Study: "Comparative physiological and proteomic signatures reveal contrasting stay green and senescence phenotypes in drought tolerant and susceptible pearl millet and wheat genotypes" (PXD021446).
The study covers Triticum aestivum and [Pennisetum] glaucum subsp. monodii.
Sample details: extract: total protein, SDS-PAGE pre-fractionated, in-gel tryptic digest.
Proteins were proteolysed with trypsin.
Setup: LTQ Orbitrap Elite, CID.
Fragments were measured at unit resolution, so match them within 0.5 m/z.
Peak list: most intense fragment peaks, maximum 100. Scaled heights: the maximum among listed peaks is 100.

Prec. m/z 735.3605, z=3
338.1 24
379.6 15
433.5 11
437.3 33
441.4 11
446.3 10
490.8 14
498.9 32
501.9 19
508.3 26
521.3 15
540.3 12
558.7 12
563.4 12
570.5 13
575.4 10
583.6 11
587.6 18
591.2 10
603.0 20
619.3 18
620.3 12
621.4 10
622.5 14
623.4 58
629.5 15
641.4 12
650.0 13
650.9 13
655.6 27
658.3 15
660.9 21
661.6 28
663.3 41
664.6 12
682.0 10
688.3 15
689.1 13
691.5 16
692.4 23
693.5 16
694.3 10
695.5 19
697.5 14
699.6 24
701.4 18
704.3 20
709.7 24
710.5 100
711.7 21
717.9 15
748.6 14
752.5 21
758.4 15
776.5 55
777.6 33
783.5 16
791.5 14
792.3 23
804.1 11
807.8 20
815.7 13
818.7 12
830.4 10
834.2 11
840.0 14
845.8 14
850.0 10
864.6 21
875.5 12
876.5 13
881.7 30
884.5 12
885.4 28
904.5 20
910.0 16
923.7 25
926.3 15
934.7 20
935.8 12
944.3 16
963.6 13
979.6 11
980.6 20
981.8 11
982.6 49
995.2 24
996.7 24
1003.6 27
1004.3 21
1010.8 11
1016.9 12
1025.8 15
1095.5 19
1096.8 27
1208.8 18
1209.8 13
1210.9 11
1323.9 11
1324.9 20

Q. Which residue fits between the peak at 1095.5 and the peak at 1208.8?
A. Gap of 113.3 observed, consistent with residue mass 113.1 for leucine or isoleucine (L/I).

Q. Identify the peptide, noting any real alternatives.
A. {"TPPFGYLFDGLDK[Carbamyl]SDAVYR": "90%"}

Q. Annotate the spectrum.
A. 338.1 (y2); 437.3 (y3); 498.9 (y8 2+); 508.3 (y4); 623.4 (y5); 641.4 (y11 2+); 663.3 (b6); 710.5 (y6); 711.7 (y6 M+1); 776.5 (b7); 777.6 (b7 M+1); 791.5 (b14 2+); 881.7 (y7 or y15 2+); 884.5 (b16 2+); 996.7 (y8); 1003.6 (y17 2+); 1095.5 (b10); 1208.8 (b11); 1209.8 (b11 M+1)

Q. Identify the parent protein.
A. dihydropyrimidinase (LOC123062351, A0A3B6EP93, Triticum aestivum), residues 503 to 521; number of other genes with the same peptide: 1.